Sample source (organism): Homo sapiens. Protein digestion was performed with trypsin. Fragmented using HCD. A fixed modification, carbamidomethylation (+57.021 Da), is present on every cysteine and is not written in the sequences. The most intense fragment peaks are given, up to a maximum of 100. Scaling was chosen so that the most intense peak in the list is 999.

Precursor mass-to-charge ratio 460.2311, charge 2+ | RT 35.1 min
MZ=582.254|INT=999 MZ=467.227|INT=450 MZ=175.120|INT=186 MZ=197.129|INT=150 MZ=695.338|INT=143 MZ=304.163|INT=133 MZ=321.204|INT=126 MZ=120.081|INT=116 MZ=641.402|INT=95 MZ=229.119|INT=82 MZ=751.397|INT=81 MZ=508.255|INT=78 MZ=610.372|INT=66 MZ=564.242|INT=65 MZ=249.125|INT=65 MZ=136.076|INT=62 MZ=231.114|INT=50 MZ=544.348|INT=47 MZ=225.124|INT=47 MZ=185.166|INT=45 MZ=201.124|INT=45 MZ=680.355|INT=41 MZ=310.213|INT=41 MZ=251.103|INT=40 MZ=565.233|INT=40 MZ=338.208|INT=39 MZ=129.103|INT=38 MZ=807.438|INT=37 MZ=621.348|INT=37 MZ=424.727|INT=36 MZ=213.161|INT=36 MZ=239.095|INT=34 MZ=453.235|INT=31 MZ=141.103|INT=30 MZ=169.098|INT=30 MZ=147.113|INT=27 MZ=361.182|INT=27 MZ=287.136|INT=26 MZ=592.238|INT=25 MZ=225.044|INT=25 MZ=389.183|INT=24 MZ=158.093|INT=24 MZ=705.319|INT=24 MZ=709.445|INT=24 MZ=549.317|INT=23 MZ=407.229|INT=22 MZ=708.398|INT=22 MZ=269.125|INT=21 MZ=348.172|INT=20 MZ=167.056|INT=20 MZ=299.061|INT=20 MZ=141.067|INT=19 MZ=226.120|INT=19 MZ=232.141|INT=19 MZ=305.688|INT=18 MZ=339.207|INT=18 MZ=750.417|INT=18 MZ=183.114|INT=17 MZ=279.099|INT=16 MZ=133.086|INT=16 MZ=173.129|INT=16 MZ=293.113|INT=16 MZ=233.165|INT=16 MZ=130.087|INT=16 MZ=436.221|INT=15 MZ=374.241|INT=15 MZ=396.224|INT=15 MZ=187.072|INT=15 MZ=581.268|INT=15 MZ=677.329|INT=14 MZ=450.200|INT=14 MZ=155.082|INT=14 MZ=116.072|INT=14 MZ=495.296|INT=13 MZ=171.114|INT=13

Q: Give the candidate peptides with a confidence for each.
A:
- (-17.03)-QLIDYER	very high

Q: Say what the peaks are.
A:
136.076 → imm Y
158.093 → y1-NH3
175.120 → y1
197.129 → a2
201.124 → int(ID-CO)
225.124 → b2
229.119 → int(ID)
251.103 → int(DY-CO)
279.099 → int(DY)
287.136 → y2-NH3
293.113 → int(YE)
304.163 → y2
310.213 → a3
338.208 → b3
348.172 → y5^2+
450.200 → y3-NH3
453.235 → b4
467.227 → y3
564.242 → y4-H2O
582.254 → y4
677.329 → y5-H2O
695.338 → y5

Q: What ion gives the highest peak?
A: The peak at m/z 582.254 is y4: the last 4 residues (DYER), charge 1+.

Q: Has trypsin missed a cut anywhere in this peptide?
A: Missed cleavages: none.

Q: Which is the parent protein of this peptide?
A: Dual specificity protein phosphatase 14 (DUSP14, O95147), residues 157 to 163.

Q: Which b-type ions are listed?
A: b2, b3 and b4.